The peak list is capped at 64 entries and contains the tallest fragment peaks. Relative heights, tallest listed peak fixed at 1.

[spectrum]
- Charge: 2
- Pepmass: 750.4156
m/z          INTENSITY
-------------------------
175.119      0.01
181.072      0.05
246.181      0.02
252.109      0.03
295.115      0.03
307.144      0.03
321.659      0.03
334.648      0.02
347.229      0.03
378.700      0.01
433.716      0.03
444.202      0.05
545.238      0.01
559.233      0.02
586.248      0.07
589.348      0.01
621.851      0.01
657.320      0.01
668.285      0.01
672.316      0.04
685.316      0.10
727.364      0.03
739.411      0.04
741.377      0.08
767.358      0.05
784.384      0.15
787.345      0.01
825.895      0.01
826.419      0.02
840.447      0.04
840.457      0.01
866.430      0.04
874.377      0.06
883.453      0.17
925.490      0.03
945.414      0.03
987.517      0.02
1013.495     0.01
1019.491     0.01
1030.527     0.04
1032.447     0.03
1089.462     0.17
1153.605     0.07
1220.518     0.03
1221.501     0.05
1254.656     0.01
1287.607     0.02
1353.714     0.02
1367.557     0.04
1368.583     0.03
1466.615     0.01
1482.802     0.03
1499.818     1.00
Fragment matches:
246.181,y2+ +VK
347.229,y3+ +T
727.364,b6+
826.419,b7+ +V
925.490,b8+ +V
1153.605,b10+ +LD
1254.656,b11+ +T
1353.714,b12+ +V
1499.818,p+
Proposed peptide: VMQRPDVVLDTVK
Confidence: good
Competing matches: n/a
Modifications: none; Chemical formula: C65H114N18O20S; Precursor error: -0.7 ppm; Intensity explained: 42%; Bond coverage: 6 of 12; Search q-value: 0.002; Observed mass: 1498.817 Da; Order taken from the database: V1-D6, L9-D10

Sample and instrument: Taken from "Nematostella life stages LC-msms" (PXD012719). The sample was prepared from Nematostella vectensis. Digestion: trypsin. Data acquired on Q Exactive. Where isotope peaks gave a fragment's charge, it was converted to its singly charged m/z.